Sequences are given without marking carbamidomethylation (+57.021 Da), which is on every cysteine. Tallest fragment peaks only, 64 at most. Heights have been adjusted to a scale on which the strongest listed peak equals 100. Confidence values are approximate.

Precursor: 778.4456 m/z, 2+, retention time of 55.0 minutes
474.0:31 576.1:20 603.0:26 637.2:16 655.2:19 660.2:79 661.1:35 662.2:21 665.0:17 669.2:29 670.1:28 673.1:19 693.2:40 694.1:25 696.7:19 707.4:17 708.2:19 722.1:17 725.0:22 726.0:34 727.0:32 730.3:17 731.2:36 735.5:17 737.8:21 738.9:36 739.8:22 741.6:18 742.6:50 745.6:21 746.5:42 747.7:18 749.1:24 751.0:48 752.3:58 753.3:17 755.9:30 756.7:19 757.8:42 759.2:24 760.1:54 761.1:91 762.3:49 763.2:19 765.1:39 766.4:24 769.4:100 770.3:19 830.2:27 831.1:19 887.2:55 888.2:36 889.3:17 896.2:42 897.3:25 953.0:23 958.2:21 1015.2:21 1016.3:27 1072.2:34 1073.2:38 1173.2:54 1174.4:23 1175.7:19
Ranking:
* VALVTGGAGGIGESIVR (99%)
Molecular formula: C67H118N20O22
Monoisotopic mass: 1554.8730 Da
Precursor mass error: +2.4 ppm
Bonds covered: 10 of 16
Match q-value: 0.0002
Measured neutral mass: 1554.877 Da
Residues whose order the peaks leave open: V1-A2, L3-V4, G10-I11, S14-R17
Peak assignments:
ion	m/z
precursor-H2O^2	769.4
y6	660.2
y9	887.2
y13	1173.2
b11	896.2
y15^2	693.2
y9 13C	888.2
y6 13C	661.1
b9	726.0
y12	1072.2
y4	474.0
b8	669.2
y8	830.2
y5	603.0
b11 13C	897.3
y13 13C	1174.4
y11	1015.2
y10	958.2
b9-H2O	708.2

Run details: Proteolysis was carried out with trypsin. Peptide fragmentation: CID. MS2 resolution: low (0.5 m/z tolerance).